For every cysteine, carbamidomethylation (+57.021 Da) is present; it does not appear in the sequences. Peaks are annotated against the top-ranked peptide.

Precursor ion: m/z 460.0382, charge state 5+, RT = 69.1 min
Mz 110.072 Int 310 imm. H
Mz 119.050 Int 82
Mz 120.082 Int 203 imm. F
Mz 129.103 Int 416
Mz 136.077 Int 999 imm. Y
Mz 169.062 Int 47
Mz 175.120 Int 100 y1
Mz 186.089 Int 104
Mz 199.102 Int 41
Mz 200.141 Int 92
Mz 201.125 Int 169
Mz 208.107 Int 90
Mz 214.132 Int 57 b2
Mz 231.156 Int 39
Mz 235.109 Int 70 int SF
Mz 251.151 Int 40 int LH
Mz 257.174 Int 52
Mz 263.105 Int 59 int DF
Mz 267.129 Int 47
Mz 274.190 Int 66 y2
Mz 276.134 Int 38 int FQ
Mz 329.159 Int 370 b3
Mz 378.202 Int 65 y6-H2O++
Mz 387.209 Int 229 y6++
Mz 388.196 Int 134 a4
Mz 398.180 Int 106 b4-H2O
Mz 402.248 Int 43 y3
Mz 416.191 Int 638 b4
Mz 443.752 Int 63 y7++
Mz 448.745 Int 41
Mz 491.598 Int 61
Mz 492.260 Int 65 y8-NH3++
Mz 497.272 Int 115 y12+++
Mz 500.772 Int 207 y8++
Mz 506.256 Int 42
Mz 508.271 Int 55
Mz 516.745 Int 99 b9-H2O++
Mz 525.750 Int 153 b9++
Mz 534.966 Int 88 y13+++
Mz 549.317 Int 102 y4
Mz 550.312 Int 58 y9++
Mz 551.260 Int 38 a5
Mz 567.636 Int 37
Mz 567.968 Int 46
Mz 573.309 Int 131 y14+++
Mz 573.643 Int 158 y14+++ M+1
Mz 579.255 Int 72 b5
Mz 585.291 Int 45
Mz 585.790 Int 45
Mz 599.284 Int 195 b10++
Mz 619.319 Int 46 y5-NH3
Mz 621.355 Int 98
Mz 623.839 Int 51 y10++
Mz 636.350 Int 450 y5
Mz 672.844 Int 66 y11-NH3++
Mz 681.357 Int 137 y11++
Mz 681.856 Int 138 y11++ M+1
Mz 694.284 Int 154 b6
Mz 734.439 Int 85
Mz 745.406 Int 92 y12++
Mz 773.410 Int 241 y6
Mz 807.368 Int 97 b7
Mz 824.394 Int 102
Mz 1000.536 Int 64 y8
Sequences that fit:
1) RGDSYDLKDFVNLHSFQVR: very high
PTMs: none
Precursor mass error: +6.5 ppm
Explained intensity: 78%
Bonds covered: 17 of 18
Protein: Proto-oncogene vav (VAV1, P15498)
Location: 437-455
Taxon: Homo sapiens
Observed mass: 2295.155 Da
Order not shown by the fragments: R1-G2

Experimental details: The specimen is from Homo sapiens. Sample conditions: extract: whole proteome; method: triplex SILAC (light/medium/heavy), basic reversed-phase fractionation, Q Exactive; silac mix: light DMSO, medium lenalidomide 1 uM, heavy lenalidomide 10 uM; fraction: 22. The protease here was trypsin. Fragmentation: HCD.